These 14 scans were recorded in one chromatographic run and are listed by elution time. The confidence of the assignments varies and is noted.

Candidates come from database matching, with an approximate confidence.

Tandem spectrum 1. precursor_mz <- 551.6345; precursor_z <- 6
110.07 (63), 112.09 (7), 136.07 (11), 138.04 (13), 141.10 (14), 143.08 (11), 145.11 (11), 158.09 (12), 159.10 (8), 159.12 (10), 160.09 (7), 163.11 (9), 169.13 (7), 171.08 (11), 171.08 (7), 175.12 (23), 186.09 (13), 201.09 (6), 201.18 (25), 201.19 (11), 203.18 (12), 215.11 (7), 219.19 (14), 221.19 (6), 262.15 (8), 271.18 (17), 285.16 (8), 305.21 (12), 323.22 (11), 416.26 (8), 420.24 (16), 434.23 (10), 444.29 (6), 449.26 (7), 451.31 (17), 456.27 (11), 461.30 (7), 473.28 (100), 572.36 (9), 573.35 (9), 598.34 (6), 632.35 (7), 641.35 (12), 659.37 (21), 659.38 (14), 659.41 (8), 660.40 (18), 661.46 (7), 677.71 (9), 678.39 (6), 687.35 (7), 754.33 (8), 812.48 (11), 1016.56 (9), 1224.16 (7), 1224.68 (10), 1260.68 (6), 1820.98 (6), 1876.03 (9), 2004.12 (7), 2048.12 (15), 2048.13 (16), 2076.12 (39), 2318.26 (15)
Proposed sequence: (itraq8)-RQNHTYRPNRPLTHIEEAQSVGQLR
How sure: 90%
Peak assignments: [(110.07, "H immonium"), (112.09, "R-NH3 immonium"), (136.07, "Y immonium"), (158.09, "y1-NH3"), (175.12, "y1"), (271.18, "y2-NH3"), (416.26, "y3"), (461.30, "b1"), (473.28, "y4"), (659.38, "y6"), (1224.16, "b17++"), (1260.68, "b7"), (1820.98, "b12-NH3"), (2048.13, "a14"), (2076.12, "b14"), (2318.26, "b16")]

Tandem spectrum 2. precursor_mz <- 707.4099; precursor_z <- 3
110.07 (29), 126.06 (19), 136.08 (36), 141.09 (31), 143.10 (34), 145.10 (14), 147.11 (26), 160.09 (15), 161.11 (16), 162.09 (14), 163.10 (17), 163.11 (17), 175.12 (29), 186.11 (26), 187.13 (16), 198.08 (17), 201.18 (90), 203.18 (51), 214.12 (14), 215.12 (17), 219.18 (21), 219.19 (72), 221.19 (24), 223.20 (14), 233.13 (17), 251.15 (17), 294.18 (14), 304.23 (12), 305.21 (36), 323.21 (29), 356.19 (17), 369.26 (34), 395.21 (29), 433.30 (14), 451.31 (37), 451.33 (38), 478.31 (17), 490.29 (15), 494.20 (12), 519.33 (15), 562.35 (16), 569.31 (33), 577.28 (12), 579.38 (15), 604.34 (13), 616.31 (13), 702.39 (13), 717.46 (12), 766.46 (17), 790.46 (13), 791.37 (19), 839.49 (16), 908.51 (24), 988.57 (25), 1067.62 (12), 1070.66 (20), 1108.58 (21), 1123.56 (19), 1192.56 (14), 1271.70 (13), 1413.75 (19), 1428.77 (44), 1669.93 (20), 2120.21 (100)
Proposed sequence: (itraq8)-K(itraq8)FADNEDLQK(itraq8)
How sure: 90%
Peak assignments: [(369.26, "b1++"), (451.33, "y1"), (478.31, "b3++"), (562.35, "y2-NH3"), (579.38, "y2"), (790.46, "y4-NH3"), (1070.66, "b4"), (1428.77, "b7"), (1669.93, "b9")]

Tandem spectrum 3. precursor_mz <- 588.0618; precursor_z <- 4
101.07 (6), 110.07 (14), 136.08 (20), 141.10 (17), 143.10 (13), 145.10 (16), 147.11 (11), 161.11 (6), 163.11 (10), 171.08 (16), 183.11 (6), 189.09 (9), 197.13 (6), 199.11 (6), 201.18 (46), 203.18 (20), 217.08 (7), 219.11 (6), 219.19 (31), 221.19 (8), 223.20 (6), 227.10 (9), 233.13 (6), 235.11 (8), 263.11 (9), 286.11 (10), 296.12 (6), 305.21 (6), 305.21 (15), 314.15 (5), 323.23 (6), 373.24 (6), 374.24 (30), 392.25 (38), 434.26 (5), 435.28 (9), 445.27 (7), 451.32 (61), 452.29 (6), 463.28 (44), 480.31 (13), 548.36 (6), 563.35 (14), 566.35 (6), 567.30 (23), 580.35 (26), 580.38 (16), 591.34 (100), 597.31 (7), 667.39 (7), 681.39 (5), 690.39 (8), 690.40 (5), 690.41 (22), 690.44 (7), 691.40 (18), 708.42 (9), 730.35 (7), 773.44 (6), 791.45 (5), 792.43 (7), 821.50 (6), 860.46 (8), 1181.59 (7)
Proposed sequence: (itraq8)-SAQVTSSTDFAELQEK(itraq8)
How sure: 90%
Peak assignments: [(101.07, "Q immonium"), (305.21, "intact tag"), (392.25, "b1"), (435.28, "a2"), (445.27, "b2-H2O"), (451.32, "y1"), (463.28, "b2"), (563.35, "a3"), (580.35, "y2"), (591.34, "b3"), (690.40, "b4"), (691.40, "y3-NH3"), (708.42, "y3"), (773.44, "b5-H2O"), (791.45, "b5"), (821.50, "y4"), (1181.59, "b9")]

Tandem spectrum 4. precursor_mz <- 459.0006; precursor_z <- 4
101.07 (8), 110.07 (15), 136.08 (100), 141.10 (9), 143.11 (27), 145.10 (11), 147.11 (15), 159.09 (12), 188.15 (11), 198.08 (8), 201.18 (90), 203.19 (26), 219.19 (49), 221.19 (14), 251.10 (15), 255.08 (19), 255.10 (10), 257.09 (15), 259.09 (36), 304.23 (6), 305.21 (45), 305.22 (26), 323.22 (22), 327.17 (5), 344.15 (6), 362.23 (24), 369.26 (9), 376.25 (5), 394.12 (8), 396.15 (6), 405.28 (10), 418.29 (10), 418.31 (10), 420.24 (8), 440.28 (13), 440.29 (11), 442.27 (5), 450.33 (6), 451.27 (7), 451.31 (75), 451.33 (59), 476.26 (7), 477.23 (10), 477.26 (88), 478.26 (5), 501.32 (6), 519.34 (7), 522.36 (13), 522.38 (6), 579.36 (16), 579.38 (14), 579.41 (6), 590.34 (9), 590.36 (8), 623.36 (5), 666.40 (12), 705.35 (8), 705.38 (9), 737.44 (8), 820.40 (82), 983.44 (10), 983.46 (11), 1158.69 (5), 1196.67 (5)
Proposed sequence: (itraq8)-GDIDDYLASGAK(itraq8)
How sure: 99%
Peak assignments: [(136.08, "Y immonium"), (305.22, "intact tag"), (344.15, "int(DID)"), (362.23, "b1"), (394.12, "int(DDY)"), (451.31, "y1"), (477.26, "b2"), (522.36, "y2"), (579.38, "y3"), (590.34, "b3"), (666.40, "y4"), (705.38, "b4"), (737.44, "y5"), (820.40, "b5"), (983.46, "b6")]

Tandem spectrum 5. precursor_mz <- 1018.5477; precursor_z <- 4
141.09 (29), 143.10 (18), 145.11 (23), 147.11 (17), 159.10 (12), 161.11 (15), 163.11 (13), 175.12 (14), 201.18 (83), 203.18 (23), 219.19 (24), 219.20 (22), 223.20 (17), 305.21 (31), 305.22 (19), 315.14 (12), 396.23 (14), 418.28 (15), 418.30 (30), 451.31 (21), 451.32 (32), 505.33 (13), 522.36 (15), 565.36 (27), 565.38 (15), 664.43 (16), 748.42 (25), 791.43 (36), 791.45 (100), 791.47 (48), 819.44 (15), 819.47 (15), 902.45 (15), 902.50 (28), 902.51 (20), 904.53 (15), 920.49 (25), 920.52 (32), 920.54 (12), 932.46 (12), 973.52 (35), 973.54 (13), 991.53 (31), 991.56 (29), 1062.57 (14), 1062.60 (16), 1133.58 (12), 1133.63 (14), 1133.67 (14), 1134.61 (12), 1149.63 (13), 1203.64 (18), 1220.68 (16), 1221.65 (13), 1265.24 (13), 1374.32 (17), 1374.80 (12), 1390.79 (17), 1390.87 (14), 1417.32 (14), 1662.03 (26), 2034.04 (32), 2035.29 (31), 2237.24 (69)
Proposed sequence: (itraq8)-LSENATAAASIEVENK(itraq8)PSETSAIASAEPENK(itraq8)
How sure: 90%
Peak assignments: [(305.21, "intact tag"), (396.23, "y4++"), (418.30, "b1"), (451.32, "y1"), (505.33, "b2"), (565.36, "y2"), (748.42, "b4"), (791.45, "y4"), (819.44, "b5"), (902.50, "b6-H2O"), (920.49, "b6"), (973.52, "b7-H2O"), (991.53, "b7"), (1062.57, "b8"), (1133.63, "b9"), (1149.63, "y8"), (1203.64, "b10-NH3"), (2237.24, "b16")]

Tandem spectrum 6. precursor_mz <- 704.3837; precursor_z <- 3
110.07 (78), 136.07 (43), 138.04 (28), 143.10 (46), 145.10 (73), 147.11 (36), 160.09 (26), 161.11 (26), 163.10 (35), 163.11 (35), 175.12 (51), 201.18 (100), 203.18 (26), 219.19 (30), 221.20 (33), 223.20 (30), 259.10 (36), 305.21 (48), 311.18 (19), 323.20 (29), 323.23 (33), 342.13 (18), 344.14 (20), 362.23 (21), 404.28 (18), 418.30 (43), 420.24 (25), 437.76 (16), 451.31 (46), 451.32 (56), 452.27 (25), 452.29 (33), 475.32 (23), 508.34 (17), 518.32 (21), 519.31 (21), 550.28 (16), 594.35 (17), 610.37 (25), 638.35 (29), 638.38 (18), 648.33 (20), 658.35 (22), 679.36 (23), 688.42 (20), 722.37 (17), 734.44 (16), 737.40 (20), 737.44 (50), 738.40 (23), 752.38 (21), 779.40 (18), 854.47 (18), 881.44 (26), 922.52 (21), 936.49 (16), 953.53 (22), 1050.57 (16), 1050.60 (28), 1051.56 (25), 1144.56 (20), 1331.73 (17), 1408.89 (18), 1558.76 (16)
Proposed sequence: (itraq8)-FWVHLEQAC(cam)NAK(itraq8)
How sure: 65%
Peak assignments: [(110.07, "H immonium"), (437.76, "b4++"), (451.32, "y1"), (452.29, "b1"), (610.37, "a2"), (679.36, "y9-NH3++"), (737.40, "y10++"), (737.44, "b3")]

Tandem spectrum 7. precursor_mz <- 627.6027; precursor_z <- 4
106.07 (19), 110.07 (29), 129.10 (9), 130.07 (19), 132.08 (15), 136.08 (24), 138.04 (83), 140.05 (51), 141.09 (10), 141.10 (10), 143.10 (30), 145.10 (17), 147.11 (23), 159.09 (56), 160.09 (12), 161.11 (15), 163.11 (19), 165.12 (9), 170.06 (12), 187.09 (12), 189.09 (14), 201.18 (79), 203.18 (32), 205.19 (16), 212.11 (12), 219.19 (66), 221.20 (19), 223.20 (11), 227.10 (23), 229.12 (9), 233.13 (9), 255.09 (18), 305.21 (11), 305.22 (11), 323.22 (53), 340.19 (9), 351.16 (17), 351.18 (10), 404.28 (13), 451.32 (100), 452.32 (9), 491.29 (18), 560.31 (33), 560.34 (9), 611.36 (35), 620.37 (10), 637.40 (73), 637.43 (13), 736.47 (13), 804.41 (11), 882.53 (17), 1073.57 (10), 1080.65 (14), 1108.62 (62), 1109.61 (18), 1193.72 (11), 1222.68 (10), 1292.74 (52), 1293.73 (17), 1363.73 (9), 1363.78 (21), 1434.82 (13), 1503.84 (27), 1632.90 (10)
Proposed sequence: (itraq8)-IFSVEIDISMQFDLNK(itraq8)
How sure: 25%
Peak assignments: [(451.32, "y1"), (1108.62, "b7")]

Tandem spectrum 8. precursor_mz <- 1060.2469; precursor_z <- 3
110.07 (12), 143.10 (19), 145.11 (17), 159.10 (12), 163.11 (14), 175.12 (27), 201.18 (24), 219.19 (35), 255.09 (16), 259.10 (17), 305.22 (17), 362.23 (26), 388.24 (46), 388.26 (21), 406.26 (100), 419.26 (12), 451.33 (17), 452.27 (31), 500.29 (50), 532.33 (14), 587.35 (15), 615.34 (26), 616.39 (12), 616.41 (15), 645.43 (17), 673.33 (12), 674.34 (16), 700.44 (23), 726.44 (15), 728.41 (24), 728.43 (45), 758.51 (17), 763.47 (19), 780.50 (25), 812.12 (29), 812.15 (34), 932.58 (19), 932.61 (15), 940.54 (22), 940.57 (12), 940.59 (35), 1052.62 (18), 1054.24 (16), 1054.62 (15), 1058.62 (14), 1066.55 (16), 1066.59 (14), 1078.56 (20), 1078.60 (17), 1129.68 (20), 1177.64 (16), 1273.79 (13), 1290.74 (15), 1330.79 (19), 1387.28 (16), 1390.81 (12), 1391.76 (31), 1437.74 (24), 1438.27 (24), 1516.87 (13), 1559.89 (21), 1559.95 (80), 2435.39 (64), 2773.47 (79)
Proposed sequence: (itraq8)-TPIFAEDVLGGEEGEGELVK(itraq8)PVER
How sure: 99%
Peak assignments: [(175.12, "y1"), (406.26, "b1"), (500.29, "y4"), (616.39, "b3"), (763.47, "b4"), (932.58, "y5"), (1054.24, "parent-H2O+++"), (1078.56, "b7"), (1177.64, "b8"), (1273.79, "y8"), (1290.74, "b9"), (1330.79, "y9"), (1438.27, "b22++"), (1516.87, "y11"), (2773.47, "y23")]

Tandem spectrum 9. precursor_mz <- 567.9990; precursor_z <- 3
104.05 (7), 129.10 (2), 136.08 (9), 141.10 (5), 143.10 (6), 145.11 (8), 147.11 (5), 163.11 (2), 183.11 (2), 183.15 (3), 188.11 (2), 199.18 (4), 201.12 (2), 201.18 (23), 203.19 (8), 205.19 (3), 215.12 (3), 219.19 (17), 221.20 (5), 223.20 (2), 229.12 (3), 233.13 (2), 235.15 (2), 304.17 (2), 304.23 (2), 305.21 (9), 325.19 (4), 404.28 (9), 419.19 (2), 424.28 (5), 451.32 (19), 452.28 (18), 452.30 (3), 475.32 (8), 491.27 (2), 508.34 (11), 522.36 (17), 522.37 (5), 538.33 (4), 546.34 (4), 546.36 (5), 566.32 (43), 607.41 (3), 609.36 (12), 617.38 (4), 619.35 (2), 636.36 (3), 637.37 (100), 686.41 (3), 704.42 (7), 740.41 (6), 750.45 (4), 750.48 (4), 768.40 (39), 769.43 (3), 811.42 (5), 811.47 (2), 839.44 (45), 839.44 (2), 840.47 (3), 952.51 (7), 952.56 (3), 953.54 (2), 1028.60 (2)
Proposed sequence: (itraq8)-FNAMALLDAK(itraq8)
How sure: 99%
Peak assignments: [(104.05, "M immonium"), (201.12, "int(LD-CO)"), (229.12, "int(LD)"), (305.21, "intact tag"), (424.28, "a1"), (451.32, "y1"), (452.28, "b1"), (522.36, "y2"), (538.33, "a2"), (566.32, "b2"), (609.36, "a3"), (619.35, "b3-H2O"), (637.37, "b3"), (740.41, "a4"), (768.40, "b4"), (839.44, "b5")]

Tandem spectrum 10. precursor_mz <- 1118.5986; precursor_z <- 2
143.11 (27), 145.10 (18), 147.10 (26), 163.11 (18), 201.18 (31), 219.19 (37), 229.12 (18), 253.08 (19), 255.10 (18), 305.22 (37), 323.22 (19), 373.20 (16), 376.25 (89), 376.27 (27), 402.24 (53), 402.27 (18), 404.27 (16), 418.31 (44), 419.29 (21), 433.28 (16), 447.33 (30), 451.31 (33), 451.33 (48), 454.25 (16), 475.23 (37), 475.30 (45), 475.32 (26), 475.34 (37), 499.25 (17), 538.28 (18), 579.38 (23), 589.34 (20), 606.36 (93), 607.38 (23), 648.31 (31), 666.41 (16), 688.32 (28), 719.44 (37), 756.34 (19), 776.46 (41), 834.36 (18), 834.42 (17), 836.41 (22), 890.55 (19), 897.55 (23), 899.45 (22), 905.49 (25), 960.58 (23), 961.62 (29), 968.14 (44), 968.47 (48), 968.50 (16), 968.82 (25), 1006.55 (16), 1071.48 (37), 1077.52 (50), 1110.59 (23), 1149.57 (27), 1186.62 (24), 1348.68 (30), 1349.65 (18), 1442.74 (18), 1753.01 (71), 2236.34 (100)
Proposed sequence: (itraq8)-AVMIGLAQAGSVGEMDINR
How sure: 99%
Peak assignments: [(376.25, "b1"), (402.24, "y3"), (447.33, "a2"), (475.32, "b2"), (606.36, "b3"), (648.31, "y5"), (719.44, "b4"), (776.46, "b5"), (834.36, "y7"), (960.58, "b7"), (1077.52, "y10")]

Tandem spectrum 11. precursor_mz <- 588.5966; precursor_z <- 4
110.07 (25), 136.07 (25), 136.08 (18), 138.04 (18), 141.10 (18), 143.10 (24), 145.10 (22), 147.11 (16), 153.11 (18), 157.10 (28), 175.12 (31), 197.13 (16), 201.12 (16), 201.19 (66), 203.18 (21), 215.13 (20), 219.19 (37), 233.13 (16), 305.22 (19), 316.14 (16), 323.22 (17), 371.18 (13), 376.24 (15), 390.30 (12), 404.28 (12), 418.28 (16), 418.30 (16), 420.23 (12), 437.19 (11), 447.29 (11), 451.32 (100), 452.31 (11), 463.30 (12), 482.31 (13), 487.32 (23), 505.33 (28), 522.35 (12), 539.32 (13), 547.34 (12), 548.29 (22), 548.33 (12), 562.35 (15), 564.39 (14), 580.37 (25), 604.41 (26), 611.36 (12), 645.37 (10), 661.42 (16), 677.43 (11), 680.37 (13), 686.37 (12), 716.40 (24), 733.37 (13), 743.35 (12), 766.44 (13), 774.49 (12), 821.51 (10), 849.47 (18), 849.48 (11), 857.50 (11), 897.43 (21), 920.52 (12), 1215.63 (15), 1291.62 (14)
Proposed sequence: (itraq8)-ISVMGGAQAAGVLAQIEK(itraq8)
How sure: 90%
Peak assignments: [(305.22, "intact tag"), (390.30, "a1"), (418.30, "b1"), (451.32, "y1"), (487.32, "b2-H2O"), (505.33, "b2"), (562.35, "y2-H2O"), (580.37, "y2"), (604.41, "b3"), (821.51, "y4"), (849.48, "b6"), (920.52, "b7")]

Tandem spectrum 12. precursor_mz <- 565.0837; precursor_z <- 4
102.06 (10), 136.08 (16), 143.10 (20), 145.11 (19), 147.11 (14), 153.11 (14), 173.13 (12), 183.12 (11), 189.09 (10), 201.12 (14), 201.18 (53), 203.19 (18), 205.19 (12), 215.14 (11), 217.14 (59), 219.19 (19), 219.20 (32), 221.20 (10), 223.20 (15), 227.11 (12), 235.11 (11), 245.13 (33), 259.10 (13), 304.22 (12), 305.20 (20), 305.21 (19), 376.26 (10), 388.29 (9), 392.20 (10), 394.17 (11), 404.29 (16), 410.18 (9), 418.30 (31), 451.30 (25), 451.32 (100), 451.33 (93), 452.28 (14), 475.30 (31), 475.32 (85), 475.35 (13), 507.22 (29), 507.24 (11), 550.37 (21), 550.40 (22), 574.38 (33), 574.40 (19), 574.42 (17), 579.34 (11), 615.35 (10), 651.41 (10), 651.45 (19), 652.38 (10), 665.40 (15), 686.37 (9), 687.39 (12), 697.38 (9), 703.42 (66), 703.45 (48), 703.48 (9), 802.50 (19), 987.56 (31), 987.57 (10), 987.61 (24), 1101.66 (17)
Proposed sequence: (itraq8)-LGVEVQGLPFFDTVK(itraq8)
How sure: 99%
Peak assignments: [(102.06, "E immonium"), (418.30, "b1"), (451.32, "y1"), (475.32, "b2"), (507.22, "int(PFFD)"), (550.37, "y2"), (574.38, "b3"), (703.42, "b4"), (802.50, "b5"), (987.57, "b7")]

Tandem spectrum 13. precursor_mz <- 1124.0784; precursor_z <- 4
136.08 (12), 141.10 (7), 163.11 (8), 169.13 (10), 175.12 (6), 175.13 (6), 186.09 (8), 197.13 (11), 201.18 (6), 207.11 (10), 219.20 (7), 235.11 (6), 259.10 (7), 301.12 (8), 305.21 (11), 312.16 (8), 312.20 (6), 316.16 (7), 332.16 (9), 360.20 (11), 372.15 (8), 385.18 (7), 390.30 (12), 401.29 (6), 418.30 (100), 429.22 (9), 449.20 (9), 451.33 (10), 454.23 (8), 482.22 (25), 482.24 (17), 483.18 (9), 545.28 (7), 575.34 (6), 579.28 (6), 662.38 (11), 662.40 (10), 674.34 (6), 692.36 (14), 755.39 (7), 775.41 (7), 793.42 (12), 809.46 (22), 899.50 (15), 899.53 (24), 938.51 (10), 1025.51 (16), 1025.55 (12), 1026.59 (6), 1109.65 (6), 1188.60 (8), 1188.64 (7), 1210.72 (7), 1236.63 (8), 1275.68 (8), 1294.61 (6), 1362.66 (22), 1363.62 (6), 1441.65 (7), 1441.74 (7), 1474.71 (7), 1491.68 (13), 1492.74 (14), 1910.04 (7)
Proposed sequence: (itraq8)-LPPTGEPLTSLQDGQAVSFVDPVYSVESSYSEFSSSILR
How sure: 90%
Peak assignments: [(136.08, "Y immonium"), (175.12, "y1"), (301.12, "int(QDG)"), (305.21, "intact tag"), (372.15, "int(DGQA)"), (390.30, "a1"), (401.29, "y3"), (418.30, "b1"), (449.20, "int(SFVD)"), (482.22, "int(PPTGE)"), (662.38, "y6"), (809.46, "y7"), (899.50, "b6"), (1025.51, "y9"), (1109.65, "b8"), (1188.60, "y10"), (1210.72, "b9"), (1362.66, "y12"), (1491.68, "y13"), (1910.04, "b16")]

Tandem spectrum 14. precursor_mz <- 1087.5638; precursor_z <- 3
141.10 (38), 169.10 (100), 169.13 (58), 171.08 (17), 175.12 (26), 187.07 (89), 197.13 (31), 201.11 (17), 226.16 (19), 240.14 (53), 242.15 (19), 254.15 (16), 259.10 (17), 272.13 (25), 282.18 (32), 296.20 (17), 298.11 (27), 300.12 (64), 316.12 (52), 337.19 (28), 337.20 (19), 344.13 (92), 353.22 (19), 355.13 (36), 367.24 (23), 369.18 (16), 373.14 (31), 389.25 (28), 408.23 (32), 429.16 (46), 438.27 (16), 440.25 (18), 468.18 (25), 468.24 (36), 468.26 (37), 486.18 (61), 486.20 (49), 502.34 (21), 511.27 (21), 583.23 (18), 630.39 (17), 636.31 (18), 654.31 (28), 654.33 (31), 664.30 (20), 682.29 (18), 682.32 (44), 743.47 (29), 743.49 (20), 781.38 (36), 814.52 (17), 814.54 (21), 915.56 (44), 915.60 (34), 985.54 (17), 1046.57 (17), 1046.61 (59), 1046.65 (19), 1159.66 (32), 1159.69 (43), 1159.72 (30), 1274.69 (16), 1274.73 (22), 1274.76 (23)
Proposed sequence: (ac)-AGEEGPVVAAEPAAPAIGEPMDIMTALQLTLR
How sure: 99%
Peak assignments: [(171.08, "b2"), (175.12, "y1"), (240.14, "int(PAA)"), (254.15, "int(GPV)"), (272.13, "a3"), (282.18, "int(PAI)"), (296.20, "int(PVV)"), (300.12, "b3"), (316.12, "int(GEE)"), (337.19, "int(PAAP)"), (344.13, "int(PMD)"), (353.22, "int(GPVV)"), (373.14, "int(GEEG)"), (389.25, "y3"), (429.16, "b4"), (438.27, "int(PVVAA)"), (468.18, "b5-H2O"), (486.18, "b5"), (502.34, "y4"), (583.23, "b6"), (630.39, "y5"), (664.30, "b7-H2O"), (743.47, "y6"), (781.38, "b8"), (814.52, "y7"), (915.56, "y8"), (985.54, "y18++"), (1046.61, "y9"), (1159.69, "y10"), (1274.73, "y11")]

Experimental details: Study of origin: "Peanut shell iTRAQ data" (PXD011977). Sampled organism(s): Arachis hypogaea. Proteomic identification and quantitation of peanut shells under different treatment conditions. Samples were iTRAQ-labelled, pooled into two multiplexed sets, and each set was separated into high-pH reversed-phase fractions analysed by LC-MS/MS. Conditions of this sample: run type: fraction series; material: shell; extract: high-pH reversed-phase peptide fraction; itraq channels: mixed treatment conditions. Peptides were generated by digestion with trypsin. Note that the instrument was TripleTOF 5600.